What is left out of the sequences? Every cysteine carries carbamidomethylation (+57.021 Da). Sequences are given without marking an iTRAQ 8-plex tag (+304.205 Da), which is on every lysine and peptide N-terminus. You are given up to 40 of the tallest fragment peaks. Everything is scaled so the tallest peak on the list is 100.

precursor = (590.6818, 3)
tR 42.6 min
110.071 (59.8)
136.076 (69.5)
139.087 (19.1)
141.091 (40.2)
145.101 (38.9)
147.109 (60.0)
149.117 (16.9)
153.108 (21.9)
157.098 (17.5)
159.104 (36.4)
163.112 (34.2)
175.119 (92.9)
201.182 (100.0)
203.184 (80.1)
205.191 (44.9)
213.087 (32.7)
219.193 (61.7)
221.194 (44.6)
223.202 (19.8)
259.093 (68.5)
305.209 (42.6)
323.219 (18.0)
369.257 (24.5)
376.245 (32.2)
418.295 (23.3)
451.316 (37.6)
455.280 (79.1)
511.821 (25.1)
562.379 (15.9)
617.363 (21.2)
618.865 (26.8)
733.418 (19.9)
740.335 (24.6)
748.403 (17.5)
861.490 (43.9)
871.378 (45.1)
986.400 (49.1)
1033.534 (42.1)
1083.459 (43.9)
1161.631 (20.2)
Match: KGDIMTVLER (0.99)
Formula: C63[13C]14H136N20[15N]2O22S
Theoretical neutral mass: 1769.0331 Da
Bonds covered: 5 of 9
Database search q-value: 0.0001
Order not shown by the fragments: G2-D3, T6-E9
Peaks accounted for: 175.12: y1, 369.26: b1(2+), 455.28: b3(2+), 511.82: b4(2+), 617.36: y5, 618.87: b6-H2O(2+), 748.40: y6, 861.49: y7, 1033.53: y9

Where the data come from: The analysed material came from Capra hircus. Conditions of this sample: strain: Anhui white goat; material: ovary; itraq mix: prepubertal and pubertal ovaries. The proteins underwent trypsin digestion. The mass spectrometer used for acquisition was Q Exactive HF.